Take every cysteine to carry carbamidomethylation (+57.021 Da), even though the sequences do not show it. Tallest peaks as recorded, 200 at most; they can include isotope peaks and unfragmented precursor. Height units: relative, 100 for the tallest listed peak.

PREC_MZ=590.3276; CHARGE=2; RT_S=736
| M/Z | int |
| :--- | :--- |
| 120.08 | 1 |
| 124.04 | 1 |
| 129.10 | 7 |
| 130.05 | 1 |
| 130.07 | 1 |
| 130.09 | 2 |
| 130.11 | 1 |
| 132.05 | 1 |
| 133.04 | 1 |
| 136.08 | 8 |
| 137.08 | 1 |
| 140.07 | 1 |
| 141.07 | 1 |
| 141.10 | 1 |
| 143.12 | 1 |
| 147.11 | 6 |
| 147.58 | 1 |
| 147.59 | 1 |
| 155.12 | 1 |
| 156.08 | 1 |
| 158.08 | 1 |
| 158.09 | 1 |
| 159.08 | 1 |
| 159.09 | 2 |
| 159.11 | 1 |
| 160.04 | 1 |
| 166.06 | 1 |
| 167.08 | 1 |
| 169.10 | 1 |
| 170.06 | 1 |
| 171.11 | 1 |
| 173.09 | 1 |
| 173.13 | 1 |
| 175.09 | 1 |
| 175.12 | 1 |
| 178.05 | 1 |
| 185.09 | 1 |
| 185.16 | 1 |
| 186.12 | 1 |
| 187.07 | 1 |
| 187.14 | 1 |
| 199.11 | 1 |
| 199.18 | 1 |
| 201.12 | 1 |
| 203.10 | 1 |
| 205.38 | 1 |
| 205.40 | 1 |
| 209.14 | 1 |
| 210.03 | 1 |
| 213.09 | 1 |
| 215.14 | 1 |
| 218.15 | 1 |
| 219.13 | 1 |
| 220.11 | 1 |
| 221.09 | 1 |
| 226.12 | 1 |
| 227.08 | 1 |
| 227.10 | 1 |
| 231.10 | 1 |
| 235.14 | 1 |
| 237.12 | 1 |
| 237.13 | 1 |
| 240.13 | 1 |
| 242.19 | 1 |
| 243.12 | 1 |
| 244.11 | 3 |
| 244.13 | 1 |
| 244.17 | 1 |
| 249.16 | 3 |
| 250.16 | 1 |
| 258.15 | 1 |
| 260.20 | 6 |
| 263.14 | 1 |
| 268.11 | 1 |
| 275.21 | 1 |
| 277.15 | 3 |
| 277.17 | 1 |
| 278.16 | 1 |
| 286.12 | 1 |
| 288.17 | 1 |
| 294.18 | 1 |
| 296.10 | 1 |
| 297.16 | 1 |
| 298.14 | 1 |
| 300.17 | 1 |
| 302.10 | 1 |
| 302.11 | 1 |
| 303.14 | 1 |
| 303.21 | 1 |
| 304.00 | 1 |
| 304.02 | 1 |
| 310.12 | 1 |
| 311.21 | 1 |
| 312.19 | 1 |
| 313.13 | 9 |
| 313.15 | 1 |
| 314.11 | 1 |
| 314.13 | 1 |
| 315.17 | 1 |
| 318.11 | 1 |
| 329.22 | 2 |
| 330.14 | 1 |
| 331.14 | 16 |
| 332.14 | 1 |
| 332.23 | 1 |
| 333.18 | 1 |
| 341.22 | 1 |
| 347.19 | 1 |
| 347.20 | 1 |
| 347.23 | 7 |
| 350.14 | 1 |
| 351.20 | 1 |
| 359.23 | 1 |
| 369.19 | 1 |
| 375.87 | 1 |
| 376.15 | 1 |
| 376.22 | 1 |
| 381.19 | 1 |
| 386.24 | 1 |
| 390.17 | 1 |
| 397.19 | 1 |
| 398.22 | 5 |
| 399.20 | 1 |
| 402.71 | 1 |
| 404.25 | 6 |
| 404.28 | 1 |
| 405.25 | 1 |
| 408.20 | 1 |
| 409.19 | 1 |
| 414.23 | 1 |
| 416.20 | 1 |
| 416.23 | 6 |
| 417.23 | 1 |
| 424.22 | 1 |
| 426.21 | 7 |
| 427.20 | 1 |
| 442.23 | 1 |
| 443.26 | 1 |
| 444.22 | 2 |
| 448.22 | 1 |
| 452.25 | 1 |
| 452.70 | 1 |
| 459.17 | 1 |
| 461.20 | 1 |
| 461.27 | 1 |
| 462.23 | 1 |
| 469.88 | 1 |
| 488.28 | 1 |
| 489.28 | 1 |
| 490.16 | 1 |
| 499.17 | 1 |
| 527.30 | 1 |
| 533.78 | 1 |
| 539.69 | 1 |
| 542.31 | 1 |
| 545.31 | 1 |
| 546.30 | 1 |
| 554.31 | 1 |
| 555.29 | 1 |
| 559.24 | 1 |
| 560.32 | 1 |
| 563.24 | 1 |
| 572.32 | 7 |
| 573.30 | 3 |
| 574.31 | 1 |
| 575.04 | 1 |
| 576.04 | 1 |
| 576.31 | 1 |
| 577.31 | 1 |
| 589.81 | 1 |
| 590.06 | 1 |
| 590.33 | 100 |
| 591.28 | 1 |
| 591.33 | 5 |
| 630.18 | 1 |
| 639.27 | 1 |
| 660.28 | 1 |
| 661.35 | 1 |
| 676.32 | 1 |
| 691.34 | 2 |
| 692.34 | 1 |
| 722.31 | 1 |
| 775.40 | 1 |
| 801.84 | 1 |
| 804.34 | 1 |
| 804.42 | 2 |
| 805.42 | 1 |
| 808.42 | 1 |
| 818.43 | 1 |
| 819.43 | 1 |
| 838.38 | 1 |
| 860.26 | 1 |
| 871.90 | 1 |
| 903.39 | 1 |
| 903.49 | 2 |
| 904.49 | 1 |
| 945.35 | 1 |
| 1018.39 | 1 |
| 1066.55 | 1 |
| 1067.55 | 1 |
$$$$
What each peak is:
147.11 → y1 +K
303.21 → y2 +R
489.28 → y4 +AD
576.31 → y5 +S
691.34 → y6 +D
804.42 → y7 +I
402.71 → y7++
903.49 → y8 +V
452.25 → y8++
1066.55 → y9 +Y
533.78 → y9++
277.15 → b2 +IY
376.22 → b3 +V
129.10 → y1-H2O
130.09 → y1-NH3
249.16 → a2
136.08 → Y immonium
137.08 → Y immonium 13C
250.16 → a2 13C
278.16 → b2 13C
577.31 → y5 13C
692.34 → y6 13C
805.42 → y7 13C
904.49 → y8 13C
1067.55 → y9 13C
Putative IDs:
1. IYVIDSADRK: 0.90
Modifications: none
Elemental formula: C52H86N14O17
Calculated mass: 1178.6295 Da
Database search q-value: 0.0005
Protein: ADP-ribosylation factor-like protein 3 (ARL3, P36405)
Peptide ends: one end was not made by the enzyme
Order not shown by the fragments: A7-D8

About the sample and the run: Origin (species): Homo sapiens. Recorded for this sample: material: oocyte (single cell); time: germinal vesicle stage; treatment: none (immature). The digest was prepared with trypsin. Instrument: Q Exactive HF, HCD.